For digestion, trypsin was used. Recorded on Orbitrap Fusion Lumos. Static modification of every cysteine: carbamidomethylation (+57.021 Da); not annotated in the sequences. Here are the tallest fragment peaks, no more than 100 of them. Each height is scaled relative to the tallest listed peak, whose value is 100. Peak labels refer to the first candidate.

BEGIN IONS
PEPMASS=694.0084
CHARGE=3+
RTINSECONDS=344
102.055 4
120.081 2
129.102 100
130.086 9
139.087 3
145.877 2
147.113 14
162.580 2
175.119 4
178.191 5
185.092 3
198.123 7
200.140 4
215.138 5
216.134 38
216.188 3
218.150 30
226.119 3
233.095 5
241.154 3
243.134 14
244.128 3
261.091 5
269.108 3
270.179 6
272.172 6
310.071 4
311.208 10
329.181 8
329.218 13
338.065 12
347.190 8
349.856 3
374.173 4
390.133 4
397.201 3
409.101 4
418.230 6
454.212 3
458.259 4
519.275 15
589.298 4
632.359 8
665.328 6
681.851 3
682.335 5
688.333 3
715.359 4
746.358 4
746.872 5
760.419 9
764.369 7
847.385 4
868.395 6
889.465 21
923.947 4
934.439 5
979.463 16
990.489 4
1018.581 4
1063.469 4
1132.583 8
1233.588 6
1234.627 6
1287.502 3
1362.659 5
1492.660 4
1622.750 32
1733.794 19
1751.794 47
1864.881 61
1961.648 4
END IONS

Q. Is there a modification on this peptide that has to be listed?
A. No modifications to list.

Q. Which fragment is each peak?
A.
m/z 147.113: y1 +K
m/z 218.150: y2 +A
m/z 347.190: y3 +E
m/z 418.230: y4 +A
m/z 519.275: y5 +T
m/z 632.359: y6 +L
m/z 760.419: y7 +Q
m/z 889.465: y8 +E
m/z 1132.583: y10 +DK
m/z 1362.659: y12 +ET
m/z 681.851: y12++
m/z 746.358: y13++ +E
m/z 1622.750: y14 +M
m/z 1751.794: y15 +E
m/z 1864.881: y16 +I
m/z 216.134: b2 +SK
m/z 329.218: b3 +I
m/z 458.259: b4 +E
m/z 589.298: b5 +M
m/z 847.385: b7 +EE
m/z 1063.469: b9 +TD
m/z 129.102: y1-H2O
m/z 130.086: y1-NH3
m/z 200.140: y2-H2O
m/z 329.181: y3-H2O
m/z 923.947: y16-H2O++
m/z 198.123: b2-H2O
m/z 311.208: b3-H2O
m/z 688.333: parent-NH3+++
m/z 215.138: internal-LT
m/z 233.095: internal-EM-CO
m/z 243.134: internal-IE
m/z 244.128: internal-DK
m/z 261.091: internal-EM
m/z 374.173: internal-IEM
m/z 390.133: internal-EME
m/z 102.055: Imm-E

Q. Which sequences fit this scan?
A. SKIEMEETDKEQLTAEAK
Assignment confidence: 99%
Also possible: none